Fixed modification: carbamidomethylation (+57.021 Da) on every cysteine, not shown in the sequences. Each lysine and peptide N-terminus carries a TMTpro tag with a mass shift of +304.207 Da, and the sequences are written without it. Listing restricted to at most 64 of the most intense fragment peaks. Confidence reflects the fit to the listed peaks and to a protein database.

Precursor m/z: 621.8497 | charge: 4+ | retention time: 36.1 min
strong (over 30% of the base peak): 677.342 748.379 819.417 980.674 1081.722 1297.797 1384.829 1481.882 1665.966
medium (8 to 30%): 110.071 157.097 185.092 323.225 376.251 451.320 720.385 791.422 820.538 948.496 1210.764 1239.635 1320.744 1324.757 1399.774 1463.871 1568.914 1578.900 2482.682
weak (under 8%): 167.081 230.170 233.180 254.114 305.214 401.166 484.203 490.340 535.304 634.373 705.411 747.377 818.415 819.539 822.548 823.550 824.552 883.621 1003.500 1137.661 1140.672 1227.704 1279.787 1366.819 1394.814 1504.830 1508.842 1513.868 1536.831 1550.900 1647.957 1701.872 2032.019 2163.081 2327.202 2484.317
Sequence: AEDGAAPSPSSETPKK
Est. probability: 0.99
Competing matches: -
Mods: only the fixed ones; Monoisotopic mass: 2483.3689 Da; Precursor error: +0.3 ppm; Share of listed intensity explained: 75%
Annotation:
y1: 451.320
y2: 883.621
y3: 980.674
y4: 1081.722
y5: 1210.764
y6: 1297.797
y7: 1384.829
y8: 1481.882
y9: 1568.914
y10: 1665.966
b1: 376.251
b4: 677.342
b5: 748.379
b6: 819.417
b8: 1003.500
y6-H2O: 1279.787
y7-H2O: 1366.819
y8-H2O: 1463.871
y9-H2O: 1550.900
y10-H2O: 1647.957
a5: 720.385
a6: 791.422
internal PS-CO: 157.097
internal PS-H2O: 167.081
internal PS: 185.092
internal PSSE: 401.166
cleaved tag: 305.214

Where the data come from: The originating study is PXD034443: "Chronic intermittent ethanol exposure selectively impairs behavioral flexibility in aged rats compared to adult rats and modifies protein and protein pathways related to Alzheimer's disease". This sample is of Rattus norvegicus origin. The proteins had been digested by trypsin. Mass spectrometer used: Q Exactive HF.